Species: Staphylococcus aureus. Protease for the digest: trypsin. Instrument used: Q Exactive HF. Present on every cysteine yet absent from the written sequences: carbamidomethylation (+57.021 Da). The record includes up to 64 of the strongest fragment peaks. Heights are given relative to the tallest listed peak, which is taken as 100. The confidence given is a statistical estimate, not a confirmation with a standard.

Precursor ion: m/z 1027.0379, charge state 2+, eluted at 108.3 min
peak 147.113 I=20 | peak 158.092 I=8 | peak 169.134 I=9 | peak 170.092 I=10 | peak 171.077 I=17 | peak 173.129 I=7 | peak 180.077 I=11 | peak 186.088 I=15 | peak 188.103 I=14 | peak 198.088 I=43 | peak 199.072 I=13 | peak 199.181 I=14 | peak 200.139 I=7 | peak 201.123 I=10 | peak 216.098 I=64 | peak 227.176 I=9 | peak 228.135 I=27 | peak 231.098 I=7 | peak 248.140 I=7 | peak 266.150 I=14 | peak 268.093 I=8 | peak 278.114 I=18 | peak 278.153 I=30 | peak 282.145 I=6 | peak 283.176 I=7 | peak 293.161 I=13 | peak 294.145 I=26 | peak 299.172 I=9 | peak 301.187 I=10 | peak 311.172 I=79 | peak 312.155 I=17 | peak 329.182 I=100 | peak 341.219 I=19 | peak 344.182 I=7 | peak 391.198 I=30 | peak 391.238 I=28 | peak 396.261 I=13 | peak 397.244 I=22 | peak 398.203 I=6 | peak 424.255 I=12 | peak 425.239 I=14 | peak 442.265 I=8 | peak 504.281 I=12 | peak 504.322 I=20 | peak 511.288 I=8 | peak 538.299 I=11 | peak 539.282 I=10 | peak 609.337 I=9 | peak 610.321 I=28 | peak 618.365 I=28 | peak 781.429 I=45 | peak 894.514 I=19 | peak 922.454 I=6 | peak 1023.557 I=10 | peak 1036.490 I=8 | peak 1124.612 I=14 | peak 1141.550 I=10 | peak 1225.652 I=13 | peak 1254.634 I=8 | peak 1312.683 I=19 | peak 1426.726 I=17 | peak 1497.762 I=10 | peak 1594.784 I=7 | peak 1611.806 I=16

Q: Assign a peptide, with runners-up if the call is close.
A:
- QSLINANSTTEIYNLLMK (99%)

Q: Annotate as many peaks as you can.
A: 147.113 y1, 158.092 internal NA-CO, 173.129 internal SL-CO, 186.088 internal NA, 188.103 a2, 198.088 b2-H2O, 199.072 b2-NH3, 199.181 internal LI-CO, 200.139 internal IN-CO, 201.123 internal SL, 216.098 b2, 227.176 internal LI, 228.135 internal IN, 231.098 internal TE, 278.114 internal YN, 278.153 y2, 299.172 internal INA, 301.187 a3, 311.172 b3-H2O, 312.155 b3-NH3, 329.182 b3, 341.219 internal LIN, 344.182 internal TEI, 391.198 internal IYN, 391.238 y3, 424.255 b4-H2O, 425.239 b4-NH3, 442.265 b4, 504.281 internal IYNL, 504.322 y4, 538.299 b5-H2O, 539.282 b5-NH3, 609.337 b6-H2O, 610.321 b6-NH3, 618.365 y5, 781.429 y6, 894.514 y7, 1023.557 y8, 1124.612 y9, 1141.550 b11-H2O, 1225.652 y10, 1254.634 b12-H2O, 1312.683 y11, 1426.726 y12, 1497.762 y13, 1594.784 y14-NH3, 1611.806 y14

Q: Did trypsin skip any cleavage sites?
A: It has none.